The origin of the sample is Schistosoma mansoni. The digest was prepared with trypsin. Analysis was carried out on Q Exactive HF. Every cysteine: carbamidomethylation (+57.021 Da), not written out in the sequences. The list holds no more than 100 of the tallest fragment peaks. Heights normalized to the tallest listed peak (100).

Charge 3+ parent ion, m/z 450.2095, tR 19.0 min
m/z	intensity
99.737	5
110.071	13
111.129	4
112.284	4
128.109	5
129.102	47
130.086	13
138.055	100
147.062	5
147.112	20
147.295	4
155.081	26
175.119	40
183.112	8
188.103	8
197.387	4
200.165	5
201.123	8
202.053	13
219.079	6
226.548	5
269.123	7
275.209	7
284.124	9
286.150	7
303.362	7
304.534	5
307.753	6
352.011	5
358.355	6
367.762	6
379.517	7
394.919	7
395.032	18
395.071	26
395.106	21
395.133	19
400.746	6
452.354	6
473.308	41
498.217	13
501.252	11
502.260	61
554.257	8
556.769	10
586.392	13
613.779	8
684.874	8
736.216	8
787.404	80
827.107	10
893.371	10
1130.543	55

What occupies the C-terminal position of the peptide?
Residue: arginine (R).

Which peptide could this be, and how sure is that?
AM(ox)EVDERPTER
Probability correct: 99%
Next best: none

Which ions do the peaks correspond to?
{"y1": 175.119, "y4": 502.260, "y6": 787.404, "y8++": 501.252, "y9": 1130.543, "b2": 219.079, "y2-H2O": 286.150, "y9-H2O++": 556.769, "b2-CH4SO": 155.081, "b3-CH4SO": 284.124, "b5-CH4SO": 498.217}

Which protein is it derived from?
26S protease regulatory subunit 6a, putative (G4M0R9), residues 163 to 173; the same sequence is also encoded elsewhere (other genes: 2).

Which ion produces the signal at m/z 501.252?
The ion y8++ accounts for m/z 501.252: the last 8 residues (VDERPTER), charge 2+.